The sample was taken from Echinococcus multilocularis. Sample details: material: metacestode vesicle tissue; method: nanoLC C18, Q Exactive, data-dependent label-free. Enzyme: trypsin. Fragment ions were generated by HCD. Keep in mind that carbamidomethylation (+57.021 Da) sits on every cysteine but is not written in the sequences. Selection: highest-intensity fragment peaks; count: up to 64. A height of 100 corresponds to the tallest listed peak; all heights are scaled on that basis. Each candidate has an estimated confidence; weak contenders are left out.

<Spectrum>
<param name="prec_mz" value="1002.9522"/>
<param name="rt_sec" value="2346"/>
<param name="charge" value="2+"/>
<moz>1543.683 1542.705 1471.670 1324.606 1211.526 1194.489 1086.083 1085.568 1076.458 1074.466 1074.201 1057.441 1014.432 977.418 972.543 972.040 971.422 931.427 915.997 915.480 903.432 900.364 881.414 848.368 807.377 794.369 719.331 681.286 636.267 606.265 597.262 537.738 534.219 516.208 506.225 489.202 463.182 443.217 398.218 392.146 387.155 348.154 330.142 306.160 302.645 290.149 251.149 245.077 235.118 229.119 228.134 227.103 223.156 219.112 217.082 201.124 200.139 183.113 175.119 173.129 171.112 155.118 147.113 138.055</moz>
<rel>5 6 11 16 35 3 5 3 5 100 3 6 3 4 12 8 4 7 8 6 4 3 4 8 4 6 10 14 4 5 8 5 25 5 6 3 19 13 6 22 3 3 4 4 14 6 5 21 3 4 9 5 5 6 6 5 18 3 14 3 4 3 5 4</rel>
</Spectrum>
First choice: DEFAAFLHPEEFEHMR - 0.99
Modified residues: none
Chemical formula: C91H125N23O27S
Protein match: Reticulocalbin-3 (EmuJ_000245300, A0A087W263)
Residues the ladder does not order: D1-E2, F12-E13
Assignments: 1074.466 -> y_8 | 1211.526 -> y_9 | 534.219 -> b_5 | 392.146 -> b_3 | 245.077 -> b_2 | 463.182 -> b_4 | 1324.606 -> y_10 | 681.286 -> b_6 | 175.119 -> y_1 | 443.217 -> y_3 | 1471.670 -> y_11 | 719.331 -> y_5 | 848.368 -> y_6 | 597.262 -> y_9-H2O++ | 931.427 -> b_8 | 506.225 -> a_5 | 398.218 -> int FLH | 794.369 -> b_7 | 1542.705 -> y_12 | 290.149 -> int FAA | 1057.441 -> y_8-NH3 | 217.082 -> a_2 | 219.112 -> int FA | 516.208 -> b_5-H2O | 537.738 -> y_8++ | 227.103 -> int PE | 251.149 -> int LH | 606.265 -> y_9++ | 223.156 -> int LH-CO | 306.160 -> y_2 | 977.418 -> y_7 | 330.142 -> int EFA-H2O | 903.432 -> a_8 | 807.377 -> y_13++ | 348.154 -> int EFA | 235.118 -> int HP | 1194.489 -> y_9-NH3